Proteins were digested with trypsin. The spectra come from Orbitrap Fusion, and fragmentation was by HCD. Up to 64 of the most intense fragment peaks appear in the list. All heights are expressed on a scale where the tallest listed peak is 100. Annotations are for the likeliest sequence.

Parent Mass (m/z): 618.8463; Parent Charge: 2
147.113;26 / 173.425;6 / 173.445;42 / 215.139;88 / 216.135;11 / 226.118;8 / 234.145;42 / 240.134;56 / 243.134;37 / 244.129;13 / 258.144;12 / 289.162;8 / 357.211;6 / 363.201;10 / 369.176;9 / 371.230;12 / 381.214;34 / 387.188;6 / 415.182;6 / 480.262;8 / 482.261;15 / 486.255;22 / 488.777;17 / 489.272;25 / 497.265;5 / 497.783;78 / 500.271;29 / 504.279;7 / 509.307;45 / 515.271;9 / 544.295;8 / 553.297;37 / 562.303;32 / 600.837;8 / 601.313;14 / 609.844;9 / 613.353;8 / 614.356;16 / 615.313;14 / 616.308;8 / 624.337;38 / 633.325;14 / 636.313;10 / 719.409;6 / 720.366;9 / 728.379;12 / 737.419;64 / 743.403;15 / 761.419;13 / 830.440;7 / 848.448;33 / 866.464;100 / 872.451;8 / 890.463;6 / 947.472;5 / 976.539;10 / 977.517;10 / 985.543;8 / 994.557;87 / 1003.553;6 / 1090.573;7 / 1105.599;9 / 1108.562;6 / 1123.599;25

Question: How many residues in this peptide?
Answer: A total of 10 residues.

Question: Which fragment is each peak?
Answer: 147.113 (y1); 234.145 (y2); 381.214 (y3); 509.307 (y4); 624.337 (y5); 737.419 (y6); 866.464 (y7); 994.557 (y8); 497.783 (y8^2+); 1123.599 (y9); 562.303 (y9^2+); 243.134 (b2); 371.230 (b3); 500.271 (b4); 613.353 (b5); 728.379 (b6); 1003.553 (b8); 1090.573 (b9); 216.135 (y2-18); 363.201 (y3-18); 719.409 (y6-18); 848.448 (y7-18); 976.539 (y8-18); 488.777 (y8-18^2+); 489.272 (y8-17^2+); 1105.599 (y9-18); 553.297 (y9-18^2+); 482.261 (b4-18); 985.543 (b8-18); 215.139 (a2); 609.844 (p-18^2+); 240.134 (int(EK-18)); 244.129 (int(DK)); 258.144 (int(EK)); 357.211 (int(IDK)); 369.176 (int(EKE-18)); 387.188 (int(EKE)); 486.255 (int(KEID)); 504.279 (int(IDKF))

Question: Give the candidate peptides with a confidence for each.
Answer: IEKEIDKFSK (99%)

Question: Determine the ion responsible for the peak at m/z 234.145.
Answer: m/z 234.145, ion y2, the last 2 residues (SK), charge 1+.

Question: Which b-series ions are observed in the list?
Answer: b2, b3, b4, b5, b6, b8 and b9.

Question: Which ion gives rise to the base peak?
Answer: m/z 866.464 is assigned as y7, that is, the last 7 residues (EIDKFSK), charge 1+.

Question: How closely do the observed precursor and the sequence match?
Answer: m/z (calc) = 618.8454; error = +1.5 ppm.